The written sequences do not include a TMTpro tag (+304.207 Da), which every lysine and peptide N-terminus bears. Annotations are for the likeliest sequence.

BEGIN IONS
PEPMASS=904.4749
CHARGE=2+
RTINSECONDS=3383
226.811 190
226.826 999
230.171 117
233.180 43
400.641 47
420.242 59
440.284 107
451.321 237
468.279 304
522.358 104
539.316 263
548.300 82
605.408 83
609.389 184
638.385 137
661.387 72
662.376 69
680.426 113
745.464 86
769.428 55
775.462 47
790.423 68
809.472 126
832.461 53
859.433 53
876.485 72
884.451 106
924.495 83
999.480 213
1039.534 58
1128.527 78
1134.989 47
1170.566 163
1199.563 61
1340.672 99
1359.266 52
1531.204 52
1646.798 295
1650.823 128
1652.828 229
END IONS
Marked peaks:
451.32: y1
522.36: y2
609.39: y3
680.43: y4
809.47: y5
924.50: y6
1039.53: y7
1170.57: y8
1340.67: y10
468.28: b1
539.32: b2
638.39: b3
769.43: b4
884.45: b5
999.48: b6
1128.53: b7
1199.56: b8
440.28: a1
Candidate: YAVMDDEASAK - very strong, 99%
Chemical formula: C66[13C]14H128N14[15N]4O26S
Calculated monoisotopic mass: 1806.9319 Da
Precursor error: +1.9 ppm
Intensity explained: 46%
Bond coverage: 10 of 10
Precursor neutral mass: 1806.935 Da
Order not fixed by the main ion series: none

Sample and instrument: The digesting enzyme was trypsin. Instrument used: Orbitrap Fusion Lumos.